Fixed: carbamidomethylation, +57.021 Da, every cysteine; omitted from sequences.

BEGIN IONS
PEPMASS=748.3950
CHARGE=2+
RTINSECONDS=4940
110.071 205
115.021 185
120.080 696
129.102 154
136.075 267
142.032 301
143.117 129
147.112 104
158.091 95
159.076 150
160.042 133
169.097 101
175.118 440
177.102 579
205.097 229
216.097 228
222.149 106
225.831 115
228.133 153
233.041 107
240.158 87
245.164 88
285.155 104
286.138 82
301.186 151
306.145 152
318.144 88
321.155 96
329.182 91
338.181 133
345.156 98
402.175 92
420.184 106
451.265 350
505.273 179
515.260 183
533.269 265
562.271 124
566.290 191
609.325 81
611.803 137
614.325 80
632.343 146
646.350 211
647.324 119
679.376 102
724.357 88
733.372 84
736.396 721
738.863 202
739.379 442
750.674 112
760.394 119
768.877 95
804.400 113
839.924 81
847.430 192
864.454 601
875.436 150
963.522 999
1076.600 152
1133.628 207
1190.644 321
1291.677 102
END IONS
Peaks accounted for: {"y1": 175.118, "y2": 338.181, "y3": 451.265, "y4": 566.290, "y5": 679.376, "y6": 736.396, "y7": 864.454, "y8": 963.522, "y9": 1076.600, "y10": 1133.628, "y11": 1190.644, "y12^2+": 646.350, "b2": 205.097, "b3": 306.145, "b5": 420.184, "b6": 533.269, "b7": 632.343, "b8": 760.394, "y1-NH3": 158.091, "y2-NH3": 321.155, "y7-NH3": 847.430, "b4-H2O": 345.156, "b5-H2O": 402.175, "b6-H2O": 515.260, "b7-H2O": 614.325, "a2": 177.102, "a6": 505.273, "internal TG": 159.076, "internal TGG": 216.097, "internal VQ": 228.133, "internal VQG": 285.155, "internal GLD": 286.138, "internal TGGI": 329.182, "imm. F": 120.080, "imm. Y": 136.075}
Shortlist:
1. GFTGGIVQGLDLYR [99%]
Matched intensity: 69% | Bonds covered: 12 of 13 | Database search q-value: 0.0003 | From protein: SWI/SNF-related matrix-associated actin-dependent regulator of chromatin subfamily A member 4 (SMARCA4, P51532) | Protein positions: 1064-1077 | Taxon: Homo sapiens | Precursor neutral mass: 1494.775 Da | Residues whose order the peaks leave open: G1-F2

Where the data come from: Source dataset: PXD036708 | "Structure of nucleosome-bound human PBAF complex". The sample analysed here came from Homo sapiens. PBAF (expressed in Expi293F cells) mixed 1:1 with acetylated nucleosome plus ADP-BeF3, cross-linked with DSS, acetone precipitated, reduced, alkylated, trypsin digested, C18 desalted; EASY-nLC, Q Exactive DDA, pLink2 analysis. The protein sample was treated with trypsin for digestion. The spectra come from Q Exactive, and fragmentation was by HCD.